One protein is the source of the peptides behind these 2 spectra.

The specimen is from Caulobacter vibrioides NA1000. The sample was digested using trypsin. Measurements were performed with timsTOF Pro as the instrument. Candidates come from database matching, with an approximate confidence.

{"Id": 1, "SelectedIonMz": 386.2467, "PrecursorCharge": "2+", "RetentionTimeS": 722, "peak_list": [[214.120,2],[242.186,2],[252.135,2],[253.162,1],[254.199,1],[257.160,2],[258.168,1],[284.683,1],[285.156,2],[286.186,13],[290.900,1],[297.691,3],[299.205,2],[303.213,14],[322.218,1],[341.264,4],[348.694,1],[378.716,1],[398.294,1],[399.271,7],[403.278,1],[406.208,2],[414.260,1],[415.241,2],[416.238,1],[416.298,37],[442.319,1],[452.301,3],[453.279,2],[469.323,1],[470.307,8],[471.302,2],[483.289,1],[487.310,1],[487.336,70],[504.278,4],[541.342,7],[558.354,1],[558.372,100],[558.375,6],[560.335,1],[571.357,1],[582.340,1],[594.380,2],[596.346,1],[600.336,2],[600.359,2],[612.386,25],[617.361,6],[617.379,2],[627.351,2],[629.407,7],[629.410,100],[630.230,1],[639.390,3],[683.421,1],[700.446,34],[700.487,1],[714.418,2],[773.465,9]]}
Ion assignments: y2 +KR 303.213, y3 +L 416.298, y4 +A 487.336, y5 +A 558.372, y6 +A 629.410, y7 +A 700.446, b3 +AAA 214.120, b4 +A 285.156, y2-17 286.186, y3-17 399.271, y4-18 469.323, y4-17 470.307, y5-17 541.342, y6-17 612.386, y7-17 683.421, a4 257.160, internal LK 242.186
Best candidate: AAAAALKR
Chance of being right: 0.99
Other possibilities: none

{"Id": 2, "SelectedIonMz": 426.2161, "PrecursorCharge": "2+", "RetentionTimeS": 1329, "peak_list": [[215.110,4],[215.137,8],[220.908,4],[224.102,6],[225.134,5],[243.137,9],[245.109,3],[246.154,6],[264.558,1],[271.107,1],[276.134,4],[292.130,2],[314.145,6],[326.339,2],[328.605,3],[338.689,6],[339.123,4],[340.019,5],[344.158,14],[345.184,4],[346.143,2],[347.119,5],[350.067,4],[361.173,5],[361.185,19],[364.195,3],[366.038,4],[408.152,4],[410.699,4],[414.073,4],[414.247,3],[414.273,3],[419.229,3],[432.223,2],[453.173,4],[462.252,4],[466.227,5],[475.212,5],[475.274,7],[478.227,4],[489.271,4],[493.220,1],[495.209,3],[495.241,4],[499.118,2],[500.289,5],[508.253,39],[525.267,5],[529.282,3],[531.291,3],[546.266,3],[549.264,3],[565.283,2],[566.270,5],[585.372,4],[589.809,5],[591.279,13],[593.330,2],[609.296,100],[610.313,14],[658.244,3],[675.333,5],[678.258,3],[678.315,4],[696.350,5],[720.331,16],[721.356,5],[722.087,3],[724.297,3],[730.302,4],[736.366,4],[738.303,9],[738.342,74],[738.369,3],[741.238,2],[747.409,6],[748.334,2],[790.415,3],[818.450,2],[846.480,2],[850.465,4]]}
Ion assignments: y3 +GER 361.185, y4 +F 508.253, y5 +T 609.296, y6 +E 738.342, b2 +LE 243.137, y3-17 344.158, y5-18 591.279, y6-18 720.331, a2 215.137
Best candidate: LETFGER
Chance of being right: 0.98
Other possibilities: none

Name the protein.
Cyclic di-GMP effector protein PopA (popA, A0A0H3C8I4).

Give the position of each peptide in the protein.
LETFGER (130-136), AAAAALKR (431-438).

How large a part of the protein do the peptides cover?
The protein has 441 residues and they cover 15 of them (3%).